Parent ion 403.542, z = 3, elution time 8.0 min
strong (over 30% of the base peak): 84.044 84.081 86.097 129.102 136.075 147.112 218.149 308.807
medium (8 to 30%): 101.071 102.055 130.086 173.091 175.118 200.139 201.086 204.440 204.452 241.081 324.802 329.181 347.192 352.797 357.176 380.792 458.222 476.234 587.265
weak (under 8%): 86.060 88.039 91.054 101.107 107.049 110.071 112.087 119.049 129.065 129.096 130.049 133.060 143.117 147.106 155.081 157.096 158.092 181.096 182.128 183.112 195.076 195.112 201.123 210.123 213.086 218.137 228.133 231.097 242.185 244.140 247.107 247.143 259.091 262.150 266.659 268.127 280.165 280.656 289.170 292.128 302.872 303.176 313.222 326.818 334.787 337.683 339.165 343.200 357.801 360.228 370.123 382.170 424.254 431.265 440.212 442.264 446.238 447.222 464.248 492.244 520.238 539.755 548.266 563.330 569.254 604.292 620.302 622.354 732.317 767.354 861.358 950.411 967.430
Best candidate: LKAEYQEEAK, 0.99
PTMs: none
Elemental formula: C53H85N13O19
Intensity explained: 58%
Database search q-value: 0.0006
Protein's organism: Mus musculus
Ion assignments:
84.044,Imm-E-H2O
84.081,Imm-K-NH3
86.097,Imm-L/I
101.071,Imm-Q
101.107,Imm-K
102.055,Imm-E
129.102,y(1)-H2O+
130.086,y(1)-NH3+
136.075,Imm-Y
147.112,y(1)+
200.139,y(2)-H2O+
201.123,y(2)-NH3+
218.149,y(2)+
242.185,b(2)+
313.222,b(3)+
329.181,y(3)-H2O+
347.192,y(3)+
424.254,b(4)-H2O+
442.264,b(4)+
458.222,y(4)-H2O+
476.234,y(4)+
492.244,int. KAEY
539.755,y(9)-NH3++
548.266,y(9)++
587.265,y(5)-NH3+
604.292,y(5)+
767.354,y(6)+
950.411,y(8)-NH3+
967.430,y(8)+

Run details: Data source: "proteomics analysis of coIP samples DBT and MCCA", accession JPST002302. Sample from Mus musculus. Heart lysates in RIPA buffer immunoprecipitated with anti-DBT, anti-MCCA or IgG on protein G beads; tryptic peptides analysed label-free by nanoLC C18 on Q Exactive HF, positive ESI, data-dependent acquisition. The sample: genotype: wild type; treatment: anti-DBT antibody pull-down. Digestion protease: trypsin. Fragmented by HCD.